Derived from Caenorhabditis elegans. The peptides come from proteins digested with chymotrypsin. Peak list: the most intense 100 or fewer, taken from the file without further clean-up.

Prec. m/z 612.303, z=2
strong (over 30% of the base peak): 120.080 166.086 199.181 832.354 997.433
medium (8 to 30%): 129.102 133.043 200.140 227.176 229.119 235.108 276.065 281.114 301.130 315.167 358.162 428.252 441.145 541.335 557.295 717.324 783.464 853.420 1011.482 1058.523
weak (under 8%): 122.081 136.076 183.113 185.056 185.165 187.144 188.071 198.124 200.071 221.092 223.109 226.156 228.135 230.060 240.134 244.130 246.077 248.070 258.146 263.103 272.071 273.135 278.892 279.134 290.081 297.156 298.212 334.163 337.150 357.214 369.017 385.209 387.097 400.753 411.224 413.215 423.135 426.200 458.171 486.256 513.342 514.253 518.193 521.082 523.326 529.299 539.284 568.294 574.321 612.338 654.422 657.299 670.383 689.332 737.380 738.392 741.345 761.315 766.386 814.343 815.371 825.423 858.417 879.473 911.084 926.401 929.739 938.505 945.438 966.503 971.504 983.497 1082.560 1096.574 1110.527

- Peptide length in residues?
  Its length is 10 residues.

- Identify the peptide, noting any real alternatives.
  LIAKDLEC[Carbamidomethyl]DF
Confidence: confident, 99%

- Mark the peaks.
  - 199.181: a2
- 120.080: imm(F)
- 166.086: y1
- 997.433: y8
- 227.176: b2
- 281.114: y2
- 358.162: DLE internal
- 133.043: imm(C(cam))
- 428.252: IAKD internal
- 541.335: b5
- 441.145: y3
- 315.167: AKD internal
- 783.464: b7
- 1058.523: b9
- 926.401: y7
- 654.422: b6
- 486.256: KDLE internal
- 518.193: DLEC[Carbamidomethyl] internal
- 423.135: y3-18
- 263.103: y2-18
- 357.214: KDL internal
- 523.326: b5-18
- 1110.527: y9
- 513.342: a5
- 298.212: b3

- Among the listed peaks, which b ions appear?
  b2, b3, b5, b6, b7 and b9.

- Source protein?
  phosphoglucomutase (alpha-D-glucose-1,6-bisphosphate-dependent) (pgm-1, Q21742), residues 162 to 171.